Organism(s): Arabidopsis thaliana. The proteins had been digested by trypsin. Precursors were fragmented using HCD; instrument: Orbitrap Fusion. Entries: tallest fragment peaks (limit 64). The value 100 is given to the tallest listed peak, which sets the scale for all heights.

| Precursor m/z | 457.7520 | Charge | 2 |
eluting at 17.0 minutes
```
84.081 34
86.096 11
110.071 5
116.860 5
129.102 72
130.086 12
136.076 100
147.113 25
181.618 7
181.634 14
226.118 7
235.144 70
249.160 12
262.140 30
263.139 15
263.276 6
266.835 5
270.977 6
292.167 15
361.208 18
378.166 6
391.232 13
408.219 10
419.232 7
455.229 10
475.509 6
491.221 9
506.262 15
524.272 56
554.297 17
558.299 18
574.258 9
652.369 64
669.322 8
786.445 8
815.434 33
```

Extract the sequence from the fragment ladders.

A precursor at m/z 457.7520 with charge 2+ means a neutral mass of 913.489 Da.

Take water plus a proton (19.018) as the start and read the y series from the C-terminus:
y1 147.113: +128.095 = K
y2 262.140: +115.027 = D
y3 361.208: +99.068 = V
y4 524.272: +163.064 = Y
y5 652.369: +128.097 = K
y6 815.434: +163.065 = Y
Intact peptide (MH+) less the final y ion: 99.06 = V

b-ion series, N-terminus onward, starting at 1.007 (a proton):
b2 263.139: +262.132 = possibly V + Y (order not shown)
b3 391.232: +128.093 = K
b4 554.297: +163.065 = Y
The whole peptide (MH+ - H2O) lies 342.19 above the last b ion, matching possibly R + W (order not shown)

The peptide matched here is VYKYVDK; its mass is calculated as 913.491 Da.

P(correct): 0.99
Labelled peaks:
ion	m/z
immonium K-NH3	84.081
y1-H2O	129.102
y1-NH3	130.086
immonium Y	136.076
y1	147.113
a2	235.144
y2	262.140
b2	263.139
int. YK	292.167
y3	361.208
int. YVD	378.166
b3	391.232
y6^2+	408.219
int. YKY	455.229
y4-H2O	506.262
y4	524.272
b4	554.297
y5	652.369
y6	815.434